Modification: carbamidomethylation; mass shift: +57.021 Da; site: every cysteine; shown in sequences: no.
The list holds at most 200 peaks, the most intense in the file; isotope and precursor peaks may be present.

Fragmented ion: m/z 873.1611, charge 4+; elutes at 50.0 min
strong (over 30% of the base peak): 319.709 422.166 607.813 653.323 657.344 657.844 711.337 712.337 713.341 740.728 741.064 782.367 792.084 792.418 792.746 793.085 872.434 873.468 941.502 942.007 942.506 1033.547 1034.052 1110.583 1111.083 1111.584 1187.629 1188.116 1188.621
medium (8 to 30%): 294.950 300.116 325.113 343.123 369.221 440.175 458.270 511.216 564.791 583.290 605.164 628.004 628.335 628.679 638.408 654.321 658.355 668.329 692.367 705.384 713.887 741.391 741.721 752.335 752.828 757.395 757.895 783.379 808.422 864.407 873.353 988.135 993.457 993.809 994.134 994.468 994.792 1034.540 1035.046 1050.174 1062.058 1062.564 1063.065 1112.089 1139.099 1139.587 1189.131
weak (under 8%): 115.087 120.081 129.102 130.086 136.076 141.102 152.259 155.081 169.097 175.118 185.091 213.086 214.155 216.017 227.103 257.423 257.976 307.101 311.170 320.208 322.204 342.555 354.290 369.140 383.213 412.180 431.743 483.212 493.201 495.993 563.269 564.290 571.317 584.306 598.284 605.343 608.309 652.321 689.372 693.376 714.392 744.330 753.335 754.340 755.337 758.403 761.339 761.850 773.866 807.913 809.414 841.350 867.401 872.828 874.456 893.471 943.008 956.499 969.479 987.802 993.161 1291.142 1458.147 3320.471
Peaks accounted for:
- y1, 175.118
- y3, 369.221
- y5, 638.408
- y5(2+), 319.709
- y10(2+), 564.290
- y11(2+), 607.813
- y12(2+), 657.344
- y13(2+), 713.887
- y14(2+), 757.395
- y15(2+), 807.913
- y18(2+), 941.502
- y18(3+), 628.004
- y20(2+), 1033.547
- y20(3+), 689.372
- y21(2+), 1062.058
- y22(2+), 1110.583
- y22(3+), 740.728
- y23(2+), 1139.099
- y24(2+), 1187.629
- y24(3+), 792.084
- y29(3+), 987.802
- y13-NH3(2+), 705.384
- b4-H2O, 343.123
- b5-H2O, 440.175
- b6-H2O, 511.216
- PA-CO internal, 141.102
- PG internal, 155.081
- PA internal, 169.097
- SP internal, 185.091
- PD internal, 213.086
- PDS internal, 300.116
- y5(2+)+i, 320.208
- y11(2+)+i, 608.309
- y18(3+)+i, 628.335
- y12(2+)+i, 657.844
- y13(2+)+i, 714.392
- y22(3+)+i, 741.064
- y14(2+)+i, 757.895
- y14(2+)+2i, 758.403
- y24(3+)+i, 792.418
- y24(3+)+2i, 792.746
- y24(3+)+3i, 793.085
- y15(2+)+i, 808.422
- y18(2+)+i, 942.007
- y18(2+)+2i, 942.506
- y18(2+)+3i, 943.008
- y29(3+)+i, 988.135
- y20(2+)+i, 1034.052
- y21(2+)+i, 1062.564
- y21(2+)+2i, 1063.065
- y22(2+)+i, 1111.083
- y22(2+)+2i, 1111.584
- y22(2+)+3i, 1112.089
Leading candidate: Q(deam)GSSPAPDSCQPGPGPSPGLTSIVSGTSEDLRPPR
Conf.: possible, 60%
Other contenders: QGSSPAPDSCQPGPGPSPGLTSIVSGTSEDLRPPR via the M+1 peak, unlikely, 15%; QGSSPAPDSCQ(deam)PGPGPSPGLTSIVSGTSEDLRPPR, unlikely, 10%
Protein: Zinc finger protein 414 (ZNF414, Q96IQ9)
Residues: 66-100
Species: Homo sapiens

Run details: Organism: Homo sapiens. The method of fragmentation was HCD.